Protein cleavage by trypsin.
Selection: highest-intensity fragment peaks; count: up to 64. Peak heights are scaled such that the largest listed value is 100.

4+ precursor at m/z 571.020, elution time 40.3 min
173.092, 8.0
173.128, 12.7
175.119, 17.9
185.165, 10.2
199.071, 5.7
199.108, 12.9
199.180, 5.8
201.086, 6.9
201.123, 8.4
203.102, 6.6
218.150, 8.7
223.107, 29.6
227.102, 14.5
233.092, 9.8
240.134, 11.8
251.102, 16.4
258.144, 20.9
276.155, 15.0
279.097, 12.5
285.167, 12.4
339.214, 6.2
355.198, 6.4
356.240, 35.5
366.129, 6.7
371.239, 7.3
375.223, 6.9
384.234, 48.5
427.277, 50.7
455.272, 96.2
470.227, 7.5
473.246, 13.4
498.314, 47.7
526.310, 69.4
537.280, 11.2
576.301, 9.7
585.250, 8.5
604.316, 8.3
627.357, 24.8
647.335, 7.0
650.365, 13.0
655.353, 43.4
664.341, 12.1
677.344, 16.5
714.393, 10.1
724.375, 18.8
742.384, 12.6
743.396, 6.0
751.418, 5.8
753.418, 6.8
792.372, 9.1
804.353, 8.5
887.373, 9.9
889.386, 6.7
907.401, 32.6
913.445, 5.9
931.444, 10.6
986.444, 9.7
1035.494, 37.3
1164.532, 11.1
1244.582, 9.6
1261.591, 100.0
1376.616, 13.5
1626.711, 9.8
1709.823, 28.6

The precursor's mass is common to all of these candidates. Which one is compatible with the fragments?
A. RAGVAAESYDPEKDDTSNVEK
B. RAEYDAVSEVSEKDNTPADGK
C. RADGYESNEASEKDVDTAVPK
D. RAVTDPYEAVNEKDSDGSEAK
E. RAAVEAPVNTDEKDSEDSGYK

Final answer: A, RAGVAAESYDPEKDDTSNVEK.

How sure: 99%
Ions assigned:
173.092	internal AE-CO
199.108	internal PE-CO
201.086	internal AE
223.107	internal SY-CO
227.102	internal PE
233.092	internal SY-H2O
251.102	internal SY
258.144	y2-H2O
276.155	y2
279.097	internal YD
285.167	b3
355.198	internal PEK
356.240	a4
366.129	internal SYD
375.223	y3
384.234	b4
427.277	a5
455.272	b5
470.227	internal DPEK
498.314	a6
526.310	b6
576.301	y5
585.250	internal PEKDD
627.357	a7
655.353	b7
677.344	y6
714.393	a8
724.375	b8-H2O
742.384	b8
792.372	y7
889.386	y8-H2O
907.401	y8
1035.494	y9
1164.532	y10
1261.591	y11
1376.616	y12
1626.711	y14